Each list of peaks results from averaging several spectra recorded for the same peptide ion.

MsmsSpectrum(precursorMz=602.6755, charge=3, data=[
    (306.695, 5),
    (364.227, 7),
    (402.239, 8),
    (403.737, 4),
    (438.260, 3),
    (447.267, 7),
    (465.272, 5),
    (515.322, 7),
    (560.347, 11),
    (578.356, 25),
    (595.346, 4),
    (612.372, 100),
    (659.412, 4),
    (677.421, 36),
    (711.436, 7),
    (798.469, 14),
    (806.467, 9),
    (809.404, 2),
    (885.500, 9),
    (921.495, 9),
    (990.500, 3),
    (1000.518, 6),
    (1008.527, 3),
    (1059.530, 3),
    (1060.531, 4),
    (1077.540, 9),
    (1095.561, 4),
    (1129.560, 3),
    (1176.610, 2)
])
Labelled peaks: [(402.239, "y3 +VQR"), (515.322, "y4 +I"), (612.372, "y5 +P"), (306.695, "y5 2+"), (711.436, "y6 +V"), (798.469, "y7 +S"), (885.500, "y8 +S"), (1000.518, "y9 +D"), (1129.560, "y10 +E"), (364.227, "b3 +HIL"), (465.272, "b4 +T"), (578.356, "b5 +L"), (677.421, "b6 +V"), (806.467, "b7 +E"), (403.737, "b7 2+"), (921.495, "b8 +D"), (1008.527, "b9 +S"), (1095.561, "b10 +S"), (595.346, "y5-NH3"), (447.267, "b4-H2O"), (560.347, "b5-H2O"), (659.412, "b6-H2O"), (990.500, "b9-H2O"), (1077.540, "b10-H2O"), (1176.610, "b11-H2O"), (438.260, "int(PIVQ)")]
Proposed peptides:
1. HILTLVEDSSVPIVQR [0.99]
Mods: none
Chemical formula: C80H136N22O25
Calculated monoisotopic mass: 1805.0047 Da
Bonds covered: 11 of 15
Stretches of unproven order: H1-L3, V14-R16

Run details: This sample is of Zea mays origin. The data were collected using CID fragmentation.